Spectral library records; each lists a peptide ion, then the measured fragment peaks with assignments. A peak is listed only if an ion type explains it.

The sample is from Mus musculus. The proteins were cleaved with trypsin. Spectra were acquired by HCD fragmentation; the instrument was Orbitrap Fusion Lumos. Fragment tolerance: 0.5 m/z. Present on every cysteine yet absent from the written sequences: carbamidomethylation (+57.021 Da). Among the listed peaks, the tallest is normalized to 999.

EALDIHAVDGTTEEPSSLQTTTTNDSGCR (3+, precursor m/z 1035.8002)
  mz 157.07 abund 199 [y1-H2O]
  mz 175.02 abund 205 [y1]
  mz 201.03 abund 207 [b2]
  mz 340.05 abund 231 [b6++]
  mz 479.22 abund 685 [y4]
  mz 594.39 abund 188 [y5]
  mz 651.24 abund 244 [a6]
  mz 679.20 abund 271 [b6]
  mz 708.16 abund 287 [y6]
  mz 750.37 abund 329 [b7]
  mz 809.08 abund 999 [y7]
  mz 809.94 abund 275 [y7 iso1]
  mz 813.04 abund 280 [y15++]
  mz 824.25 abund 166 [b16-H2O++]
  mz 831.38 abund 155 [b8-H2O]
  mz 849.38 abund 300 [b8]
  mz 850.32 abund 200 [b8 iso1]
  mz 910.33 abund 570 [y8]
  mz 911.33 abund 395 [y8 iso1]
  mz 964.32 abund 325 [b9]
  mz 1011.43 abund 197 [y9]
  mz 1481.63 abund 175 [b14]
Estimated probability: 99%

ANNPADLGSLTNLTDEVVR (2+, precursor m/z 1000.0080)
  mz 175.18 abund 549 [y1]
  mz 186.10 abund 747 [b2]
  mz 274.15 abund 608 [y2]
  mz 283.10 abund 578 [b3-NH3]
  mz 397.30 abund 556 [b4]
  mz 451.24 abund 619 [b5-NH3]
  mz 468.17 abund 464 [b5]
  mz 502.23 abund 623 [y4]
  mz 566.21 abund 600 [b6-NH3]
  mz 583.24 abund 345 [b6]
  mz 617.23 abund 420 [y5]
  mz 679.20 abund 423 [b7-NH3]
  mz 709.32 abund 486 [y13++]
  mz 718.35 abund 999 [y6]
  mz 831.32 abund 598 [y7]
  mz 850.56 abund 927 [y16++]
  mz 945.48 abund 789 [y8]
  mz 991.12 abund 367 [precursor-H2O++]
  mz 1046.52 abund 730 [y9]
  mz 1303.62 abund 876 [y12]
Estimated probability: 99%

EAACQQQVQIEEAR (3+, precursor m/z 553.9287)
  mz 175.13 abund 275 [y1]
  mz 201.12 abund 749 [b2]
  mz 229.12 abund 424 [y2-NH3]
  mz 246.08 abund 218 [y2]
  mz 375.20 abund 182 [y3]
  mz 504.27 abund 423 [y4]
  mz 548.23 abund 180 [precursor-H2O+++]
  mz 617.28 abund 798 [y5]
  mz 618.29 abund 243 [y5 iso1]
  mz 728.34 abund 293 [y6-NH3]
  mz 745.32 abund 999 [y6]
  mz 746.27 abund 284 [y6 iso1]
  mz 816.37 abund 208 [b7]
  mz 844.37 abund 290 [y7]
  mz 915.38 abund 193 [b8]
Estimated probability: 99%

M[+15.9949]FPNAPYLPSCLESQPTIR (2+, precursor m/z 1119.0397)
  mz 174.98 abund 181 [y1]
  mz 267.17 abund 511 [a2]
  mz 295.07 abund 392 [b2]
  mz 486.20 abund 607 [y4]
  mz 506.09 abund 160 [b4]
  mz 549.19 abund 294 [a5]
  mz 560.20 abund 159 [b5-NH3]
  mz 577.11 abund 845 [b5]
  mz 578.22 abund 215 [b5 iso1]
  mz 614.16 abund 106 [y5]
  mz 656.27 abund 217 [b6-H2O]
  mz 657.32 abund 106 [b6-H2O iso1]
  mz 674.26 abund 106 [b6]
  mz 701.37 abund 401 [y6]
  mz 950.29 abund 111 [b8]
  mz 972.41 abund 101 [y17++]
  mz 1287.56 abund 731 [y11]
  mz 1288.57 abund 355 [y11 iso1]
  mz 1660.72 abund 999 [y14]
  mz 1661.84 abund 772 [y14 iso1]
  mz 1731.79 abund 114 [y15]
  mz 1732.76 abund 96 [y15 iso1]
Estimated probability: 99%

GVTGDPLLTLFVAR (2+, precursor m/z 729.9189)
  mz 129.12 abund 692 [a2]
  mz 157.11 abund 324 [b2 or y1-H2O]
  mz 175.05 abund 131 [y1]
  mz 246.08 abund 139 [y2]
  mz 258.11 abund 185 [b3]
  mz 297.10 abund 217 [b4-H2O]
  mz 345.27 abund 165 [y3]
  mz 412.18 abund 129 [b5-H2O]
  mz 430.18 abund 347 [b5]
  mz 492.12 abund 232 [y4]
  mz 515.16 abund 401 [y9++]
  mz 605.30 abund 298 [y5]
  mz 606.33 abund 123 [y5 iso1]
  mz 640.21 abund 119 [b7]
  mz 706.32 abund 999 [y6]
  mz 707.31 abund 573 [y6 iso1]
  mz 819.49 abund 562 [y7]
  mz 932.59 abund 273 [y8]
  mz 933.55 abund 181 [y8 iso1]
  mz 1029.57 abund 864 [y9]
  mz 1030.57 abund 619 [y9 iso1]
Estimated probability: 99%